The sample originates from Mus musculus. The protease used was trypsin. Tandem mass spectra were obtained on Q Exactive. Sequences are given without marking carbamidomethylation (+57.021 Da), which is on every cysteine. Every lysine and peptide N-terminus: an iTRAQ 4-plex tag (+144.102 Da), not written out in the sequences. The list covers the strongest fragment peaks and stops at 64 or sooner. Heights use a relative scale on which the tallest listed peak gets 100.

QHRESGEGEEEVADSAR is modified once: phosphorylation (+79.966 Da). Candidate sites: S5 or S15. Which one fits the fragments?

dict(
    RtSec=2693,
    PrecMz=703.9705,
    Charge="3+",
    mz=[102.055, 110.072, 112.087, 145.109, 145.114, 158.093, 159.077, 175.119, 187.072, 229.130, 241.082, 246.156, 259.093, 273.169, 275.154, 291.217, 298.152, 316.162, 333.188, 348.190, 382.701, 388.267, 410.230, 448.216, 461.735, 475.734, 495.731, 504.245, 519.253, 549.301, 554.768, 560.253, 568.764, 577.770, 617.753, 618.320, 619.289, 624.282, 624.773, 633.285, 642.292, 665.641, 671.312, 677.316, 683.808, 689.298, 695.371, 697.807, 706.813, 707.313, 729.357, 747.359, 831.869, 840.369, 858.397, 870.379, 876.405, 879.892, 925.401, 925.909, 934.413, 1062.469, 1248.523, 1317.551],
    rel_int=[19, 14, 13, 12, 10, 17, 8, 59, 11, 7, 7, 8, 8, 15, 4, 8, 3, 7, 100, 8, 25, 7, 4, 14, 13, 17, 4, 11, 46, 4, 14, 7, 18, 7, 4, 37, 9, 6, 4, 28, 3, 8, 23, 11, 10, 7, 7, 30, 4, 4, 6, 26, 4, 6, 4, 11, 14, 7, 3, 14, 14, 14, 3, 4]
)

Looking at y3 at 333.188, y5 at 519.253 and y6 at 618.320, the match is with S5, not with S15. The modification is located at S5, i.e. QHRES[Phospho]GEGEEEVADSAR.

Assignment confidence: firm
Matched peaks: imm(E) 102.055 | imm(H) 110.072 | imm(R-NH3) 112.087 | cleaved tag 145.109 | y1-NH3 158.093 | int SA 159.077 | y1 175.119 | int GE 187.072 | y2-NH3 229.130 | int EE-H2O 241.082 | y2 246.156 | int EE 259.093 | b1 273.169 | b3-NH3^2 275.154 | y3-NH3 316.162 | y3 333.188 | b4^2 348.190 | b5-H3PO4^2 382.701 | b2 410.230 | y4 448.216 | b7-H3PO4^2 475.734 | b8-H3PO4^2 504.245 | y5 519.253 | b3-NH3 549.301 | b9-H3PO4^2 568.764 | b9^2 617.753 | y6 618.320 | y12^2 624.773 | b10-H3PO4^2 633.285 | prec-H3PO4^3 671.312 | b4 695.371 | b11-H3PO4^2 697.807 | y7-H2O 729.357 | y7 747.359 | b14-H3PO4^2 840.369 | y8-H2O 858.397 | y16-H3PO4^2 870.379 | y8 876.405 | y10 1062.469 | y12 1248.523 | y13-H3PO4 1317.551